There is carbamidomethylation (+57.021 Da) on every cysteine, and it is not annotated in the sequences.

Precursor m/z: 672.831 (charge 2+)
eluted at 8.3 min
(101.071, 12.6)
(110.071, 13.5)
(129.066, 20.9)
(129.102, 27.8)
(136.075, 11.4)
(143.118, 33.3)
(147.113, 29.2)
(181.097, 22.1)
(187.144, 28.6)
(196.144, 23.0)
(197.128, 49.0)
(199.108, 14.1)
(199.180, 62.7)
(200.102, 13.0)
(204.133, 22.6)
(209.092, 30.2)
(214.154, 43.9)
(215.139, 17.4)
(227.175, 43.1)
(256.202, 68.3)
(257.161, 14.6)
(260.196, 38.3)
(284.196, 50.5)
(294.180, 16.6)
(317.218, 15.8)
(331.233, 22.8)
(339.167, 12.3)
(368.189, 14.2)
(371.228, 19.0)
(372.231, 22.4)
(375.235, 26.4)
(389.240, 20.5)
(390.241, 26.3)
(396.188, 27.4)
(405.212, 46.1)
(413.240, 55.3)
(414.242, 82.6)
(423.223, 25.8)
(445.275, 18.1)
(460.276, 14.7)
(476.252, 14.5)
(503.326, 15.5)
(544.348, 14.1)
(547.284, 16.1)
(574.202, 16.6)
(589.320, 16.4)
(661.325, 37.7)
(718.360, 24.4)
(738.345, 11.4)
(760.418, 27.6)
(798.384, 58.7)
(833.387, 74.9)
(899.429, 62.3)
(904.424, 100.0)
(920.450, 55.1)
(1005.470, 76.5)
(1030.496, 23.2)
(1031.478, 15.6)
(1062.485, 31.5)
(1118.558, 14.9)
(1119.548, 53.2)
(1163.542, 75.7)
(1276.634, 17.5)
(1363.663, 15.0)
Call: EPLTADEEEALK
Certainty: 0.99
Alternative assignments: none
Calculated mass: 1343.6456 Da; Bond coverage: 10 of 11; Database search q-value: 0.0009
Fragment assignments:
(101.071, 12.6) (n/a)
(110.071, 13.5) (n/a)
(129.066, 20.9) (n/a)
(129.102, 27.8) (y1-H2O+)
(136.075, 11.4) (n/a)
(143.118, 33.3) (n/a)
(147.113, 29.2) (y1+)
(181.097, 22.1) (n/a)
(187.144, 28.6) (n/a)
(196.144, 23.0) (n/a)
(197.128, 49.0) (n/a)
(199.108, 14.1) (a2+)
(199.180, 62.7) (n/a)
(200.102, 13.0) (n/a)
(204.133, 22.6) (n/a)
(209.092, 30.2) (b2-H2O+)
(214.154, 43.9) (n/a)
(215.139, 17.4) (n/a)
(227.175, 43.1) (n/a)
(256.202, 68.3) (n/a)
(257.161, 14.6) (n/a)
(260.196, 38.3) (y2+)
(284.196, 50.5) (n/a)
(294.180, 16.6) (n/a)
(317.218, 15.8) (n/a)
(331.233, 22.8) (y3+)
(339.167, 12.3) (n/a)
(368.189, 14.2) (n/a)
(371.228, 19.0) (n/a)
(372.231, 22.4) (n/a)
(375.235, 26.4) (n/a)
(389.240, 20.5) (n/a)
(390.241, 26.3) (n/a)
(396.188, 27.4) (n/a)
(405.212, 46.1) (n/a)
(413.240, 55.3) (n/a)
(414.242, 82.6) (n/a)
(423.223, 25.8) (b4-H2O+)
(445.275, 18.1) (n/a)
(460.276, 14.7) (y4+)
(476.252, 14.5) (n/a)
(503.326, 15.5) (n/a)
(544.348, 14.1) (n/a)
(547.284, 16.1) (n/a)
(574.202, 16.6) (n/a)
(589.320, 16.4) (y5+)
(661.325, 37.7) (n/a)
(718.360, 24.4) (y6+)
(738.345, 11.4) (n/a)
(760.418, 27.6) (n/a)
(798.384, 58.7) (n/a)
(833.387, 74.9) (y7+)
(899.429, 62.3) (n/a)
(904.424, 100.0) (y8+)
(920.450, 55.1) (n/a)
(1005.470, 76.5) (y9+)
(1030.496, 23.2) (n/a)
(1031.478, 15.6) (n/a)
(1062.485, 31.5) (n/a)
(1118.558, 14.9) (y10+)
(1119.548, 53.2) (n/a)
(1163.542, 75.7) (n/a)
(1276.634, 17.5) (n/a)
(1363.663, 15.0) (n/a)

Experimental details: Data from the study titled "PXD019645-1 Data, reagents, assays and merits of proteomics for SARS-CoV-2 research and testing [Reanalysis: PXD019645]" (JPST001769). Proteins were proteolysed with trypsin. Mass spectrometer used: Orbitrap Fusion Lumos.